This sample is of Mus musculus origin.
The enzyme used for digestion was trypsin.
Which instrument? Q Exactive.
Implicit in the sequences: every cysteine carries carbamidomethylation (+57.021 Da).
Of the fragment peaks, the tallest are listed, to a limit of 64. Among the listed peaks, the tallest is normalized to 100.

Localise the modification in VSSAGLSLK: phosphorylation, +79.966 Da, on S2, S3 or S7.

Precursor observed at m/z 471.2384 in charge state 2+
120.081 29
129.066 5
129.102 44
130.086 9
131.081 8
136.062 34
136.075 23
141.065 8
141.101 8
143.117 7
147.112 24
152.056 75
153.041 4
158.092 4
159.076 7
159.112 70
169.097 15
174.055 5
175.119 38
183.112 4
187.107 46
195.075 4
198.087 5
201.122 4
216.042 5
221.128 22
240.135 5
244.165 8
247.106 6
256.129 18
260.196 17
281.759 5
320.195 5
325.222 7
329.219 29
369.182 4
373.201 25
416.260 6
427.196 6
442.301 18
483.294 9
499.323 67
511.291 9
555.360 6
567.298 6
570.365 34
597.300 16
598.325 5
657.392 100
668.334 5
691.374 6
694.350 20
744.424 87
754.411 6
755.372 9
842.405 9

ion(s): y3 at 427.196, y5 at 597.300 and y6 at 668.334 | fits: S7 | does not fit: S3. Ion(s) b2 at 187.107, y5 at 597.300 and y7 at 755.372: match for S7, no match for S2. Site assignment: S7 (VSSAGLS[Phospho]LK).

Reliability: near certain
Peak labels: 657.39 = y7-H3PO4, 744.42 = y8-H3PO4, 159.11 = a2, 499.32 = y5-H3PO4, 187.11 = b2, 129.10 = y1-H2O, 570.37 = y6-H3PO4, 329.22 = y3-H3PO4, 147.11 = y1, 256.13 = b3-H2O, 442.30 = y4-H3PO4, 260.20 = y2, 597.30 = y5, 169.10 = b2-H2O, 130.09 = y1-NH3, 842.41 = y8, 755.37 = y7, 131.08 = internal SA-CO, 141.07 = internal SA-H2O, 159.08 = internal SA, 427.20 = y3, 668.33 = y6, 129.07 = internal AG, 369.18 = y7-H2O++